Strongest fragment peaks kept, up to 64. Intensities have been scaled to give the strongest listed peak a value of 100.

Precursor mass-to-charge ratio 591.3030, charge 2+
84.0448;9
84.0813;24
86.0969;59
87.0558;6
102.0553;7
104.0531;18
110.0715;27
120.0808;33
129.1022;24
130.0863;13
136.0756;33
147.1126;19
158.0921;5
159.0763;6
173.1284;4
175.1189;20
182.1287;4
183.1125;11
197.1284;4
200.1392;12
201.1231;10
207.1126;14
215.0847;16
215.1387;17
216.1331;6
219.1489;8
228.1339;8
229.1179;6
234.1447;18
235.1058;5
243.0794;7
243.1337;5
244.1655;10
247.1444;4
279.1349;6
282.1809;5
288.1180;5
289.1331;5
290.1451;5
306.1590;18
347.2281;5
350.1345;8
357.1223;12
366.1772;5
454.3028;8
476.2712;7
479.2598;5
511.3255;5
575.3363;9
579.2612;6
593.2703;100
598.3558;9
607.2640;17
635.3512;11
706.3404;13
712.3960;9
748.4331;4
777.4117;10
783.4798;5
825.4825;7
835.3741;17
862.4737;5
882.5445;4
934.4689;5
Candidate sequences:
  C[+39.9949]VNLHVEISK [75%]
  another sequence or form [25%]
Matched peaks:
84.0448: Imm-E-H2O
84.0813: Imm-K-NH3
86.0969: Imm-L/I
87.0558: Imm-N
102.0553: Imm-E
110.0715: Imm-H
129.1022: y1-H2O
130.0863: y1-NH3
147.1126: y1
215.0847: a2
216.1331: y2-H2O
234.1447: y2
243.0794: b2
347.2281: y3
357.1223: b3
366.1772: internal-HVE
476.2712: y4
479.2598: internal-LHVE
575.3363: y5
607.2640: b5
712.3960: y6
825.4825: y7
835.3741: b7

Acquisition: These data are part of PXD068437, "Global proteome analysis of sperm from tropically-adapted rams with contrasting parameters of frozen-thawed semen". Sampled organism(s): Ovis aries. Label-free shotgun proteomics of sperm from tropically adapted hair rams classified as high or low semen freezability based on the loss of post-thaw motility. Each ram contributed two pooled sperm samples, from odd- and even-numbered collection days, each run in technical duplicate. The aim was to find proteins linked to sperm cryotolerance. Recorded for this sample: strain: hair sheep. Cleaved with trypsin. Instrument of acquisition: Q Exactive Plus.